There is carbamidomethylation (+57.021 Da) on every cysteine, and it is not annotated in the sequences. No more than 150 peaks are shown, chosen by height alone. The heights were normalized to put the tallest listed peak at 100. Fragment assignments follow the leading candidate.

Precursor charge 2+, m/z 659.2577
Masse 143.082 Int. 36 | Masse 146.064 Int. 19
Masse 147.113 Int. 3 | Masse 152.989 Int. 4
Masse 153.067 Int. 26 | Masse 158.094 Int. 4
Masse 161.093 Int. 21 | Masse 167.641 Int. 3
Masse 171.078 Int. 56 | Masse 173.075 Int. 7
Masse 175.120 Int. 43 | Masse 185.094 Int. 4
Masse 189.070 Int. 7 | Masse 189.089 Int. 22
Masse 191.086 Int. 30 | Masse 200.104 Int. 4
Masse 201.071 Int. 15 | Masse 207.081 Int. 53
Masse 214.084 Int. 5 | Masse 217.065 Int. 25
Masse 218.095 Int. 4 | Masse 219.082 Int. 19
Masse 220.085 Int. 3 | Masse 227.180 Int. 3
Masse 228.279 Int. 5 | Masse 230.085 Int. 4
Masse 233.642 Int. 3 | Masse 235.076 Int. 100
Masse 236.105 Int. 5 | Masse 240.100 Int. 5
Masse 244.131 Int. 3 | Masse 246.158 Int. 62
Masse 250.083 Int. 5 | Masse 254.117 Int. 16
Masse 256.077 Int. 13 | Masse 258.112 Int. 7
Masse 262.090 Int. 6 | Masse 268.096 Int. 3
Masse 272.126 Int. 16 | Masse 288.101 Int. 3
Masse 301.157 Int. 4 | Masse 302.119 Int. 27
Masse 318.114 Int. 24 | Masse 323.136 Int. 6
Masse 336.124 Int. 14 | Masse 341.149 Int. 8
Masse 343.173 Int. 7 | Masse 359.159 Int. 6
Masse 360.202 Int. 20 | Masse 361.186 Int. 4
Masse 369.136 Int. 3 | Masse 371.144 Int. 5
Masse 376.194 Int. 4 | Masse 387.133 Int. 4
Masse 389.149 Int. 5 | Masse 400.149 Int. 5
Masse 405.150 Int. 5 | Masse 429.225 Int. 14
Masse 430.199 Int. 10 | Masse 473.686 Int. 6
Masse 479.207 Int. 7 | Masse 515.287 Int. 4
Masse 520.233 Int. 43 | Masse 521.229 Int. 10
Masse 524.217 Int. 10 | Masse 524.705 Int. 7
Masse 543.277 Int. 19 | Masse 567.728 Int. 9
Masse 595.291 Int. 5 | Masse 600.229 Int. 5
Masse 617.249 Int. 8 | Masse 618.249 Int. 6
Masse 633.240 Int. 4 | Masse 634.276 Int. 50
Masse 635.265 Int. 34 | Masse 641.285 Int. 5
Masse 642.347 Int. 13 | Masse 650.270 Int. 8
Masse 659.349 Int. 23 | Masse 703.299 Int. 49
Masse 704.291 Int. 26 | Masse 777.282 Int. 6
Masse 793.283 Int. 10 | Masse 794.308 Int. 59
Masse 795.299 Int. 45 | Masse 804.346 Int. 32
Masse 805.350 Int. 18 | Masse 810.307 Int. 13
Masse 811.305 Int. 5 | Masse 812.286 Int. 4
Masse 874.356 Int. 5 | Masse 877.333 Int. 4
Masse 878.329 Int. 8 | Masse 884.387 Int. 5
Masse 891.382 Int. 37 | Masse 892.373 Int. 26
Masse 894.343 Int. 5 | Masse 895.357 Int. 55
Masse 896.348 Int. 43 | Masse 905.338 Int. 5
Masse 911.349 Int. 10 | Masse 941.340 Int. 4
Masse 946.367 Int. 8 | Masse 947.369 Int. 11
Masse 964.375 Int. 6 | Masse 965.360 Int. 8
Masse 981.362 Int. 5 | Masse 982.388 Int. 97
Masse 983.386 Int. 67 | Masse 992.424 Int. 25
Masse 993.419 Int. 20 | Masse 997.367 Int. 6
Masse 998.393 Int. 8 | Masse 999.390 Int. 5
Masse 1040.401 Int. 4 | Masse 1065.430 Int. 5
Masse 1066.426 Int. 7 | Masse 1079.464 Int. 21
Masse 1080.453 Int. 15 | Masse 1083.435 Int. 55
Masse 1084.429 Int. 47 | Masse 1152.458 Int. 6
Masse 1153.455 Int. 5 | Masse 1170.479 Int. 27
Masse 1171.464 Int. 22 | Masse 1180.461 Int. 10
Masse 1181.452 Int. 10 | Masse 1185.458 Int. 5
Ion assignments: 175.120 (y1); 246.158 (y2); 360.202 (y3); 520.233 (y4); 634.276 (y5); 794.308 (y6); 895.357 (y7); 982.388 (y8); 1083.435 (y9); 1170.479 (y10); 235.076 (b2); 336.124 (b3); 158.094 (y1-NH3); 343.173 (y3-NH3); 617.249 (y5-NH3); 777.282 (y6-NH3); 878.329 (y7-NH3); 964.375 (y8-H2O); 965.360 (y8-NH3); 1065.430 (y9-H2O); 1152.458 (y10-H2O); 171.078 (b2-CH4SO); 217.065 (b2-H2O); 272.126 (b3-CH4SO); 318.114 (b3-H2O); 359.159 (b4-CH4SO); 405.150 (b4-H2O); 207.081 (a2); 161.093 (int(ST-CO)); 189.089 (int(ST)); 262.090 (int(TC)); 618.249 (y5-NH3 iso1); 983.386 (y8 iso1); 1153.455 (y10-H2O iso1)
Match: M[+15.9949]STSTCNCNAR (very strong)
Modifications: oxidation on M1; Chemical formula: C46H80N18O21S3; Monoisotopic mass: 1316.4908 Da; Precursor error: +7.7 ppm; Measured neutral mass: 1316.501 Da

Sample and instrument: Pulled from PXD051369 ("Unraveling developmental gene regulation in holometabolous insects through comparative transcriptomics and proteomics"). The material is from Bombyx mori. Cleaved with trypsin. Peptides were fragmented with HCD and the spectra were recorded on Orbitrap Exploris 480.